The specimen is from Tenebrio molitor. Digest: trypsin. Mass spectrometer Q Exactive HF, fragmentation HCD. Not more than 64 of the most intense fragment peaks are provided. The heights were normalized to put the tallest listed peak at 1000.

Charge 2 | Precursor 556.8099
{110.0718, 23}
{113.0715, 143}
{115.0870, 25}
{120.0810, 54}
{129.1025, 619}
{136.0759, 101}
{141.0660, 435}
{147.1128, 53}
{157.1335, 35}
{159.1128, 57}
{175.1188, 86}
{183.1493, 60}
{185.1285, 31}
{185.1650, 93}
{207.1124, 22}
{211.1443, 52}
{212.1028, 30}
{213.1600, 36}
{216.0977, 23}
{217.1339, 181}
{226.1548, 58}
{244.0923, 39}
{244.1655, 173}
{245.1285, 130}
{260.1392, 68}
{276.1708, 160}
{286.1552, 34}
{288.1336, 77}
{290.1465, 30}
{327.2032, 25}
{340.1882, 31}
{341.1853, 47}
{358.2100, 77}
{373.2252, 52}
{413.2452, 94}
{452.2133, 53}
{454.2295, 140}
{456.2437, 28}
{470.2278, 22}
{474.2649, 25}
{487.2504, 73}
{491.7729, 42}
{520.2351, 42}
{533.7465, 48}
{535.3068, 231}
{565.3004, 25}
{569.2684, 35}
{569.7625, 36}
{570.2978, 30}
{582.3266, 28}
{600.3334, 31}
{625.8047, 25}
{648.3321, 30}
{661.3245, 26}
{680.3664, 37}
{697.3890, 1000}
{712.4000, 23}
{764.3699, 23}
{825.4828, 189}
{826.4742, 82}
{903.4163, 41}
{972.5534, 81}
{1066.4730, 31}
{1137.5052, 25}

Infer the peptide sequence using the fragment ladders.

The precursor ion at m/z 556.8099 carries charge 2+, so its neutral mass is 1111.605 Da.

y series, C-terminal end first, starting from the mass of water plus a proton (19.018):
y1 147.1128: +128.0950 = K
y2 244.1655: +97.0527 = P
y3 358.2100: +114.0445 = N
y4 487.2504: +129.0404 = E
y5 600.3334: +113.0830 = L/I
y6 697.3890: +97.0556 = P
y7 825.4828: +128.0938 = K
y8 972.5534: +147.0706 = F
The whole peptide (MH+) lies 140.06 above the last y ion, matching P with the terminal +43.01

b series | from N-terminus | start H+ (1.007):
b1 141.0660: +140.0587 = P with the terminal +43.01
b2 288.1336: +147.0676 = F

The match is (+43.01)-PFKPIENPK (calculated mass 1111.603 Da). Telling L from I takes more than these masses.

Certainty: 90%
Explained peaks: y1 at 147.1128, y2 at 244.1655, y3 at 358.2100, y4 at 487.2504, y5 at 600.3334, y6 at 697.3890, y7 at 825.4828, y7^2+ at 413.2452, y8 at 972.5534, b1 at 141.0660, b2 at 288.1336, y1-H2O at 129.1025, y2-H2O at 226.1548, y3-NH3 at 341.1853, y4-NH3 at 470.2278, y5-H2O at 582.3266, y6-NH3 at 680.3664, y6-H2O^2+ at 340.1882, a1 at 113.0715, a2 at 260.1392, int(PI-CO) at 183.1493, int(PI) at 211.1443, int(NP) at 212.1028, int(EN-CO) at 216.0977, int(EN) at 244.0923, int(FK) at 276.1708, int(FKP) at 373.2252, int(PIEN) at 454.2295, imm. F at 120.0810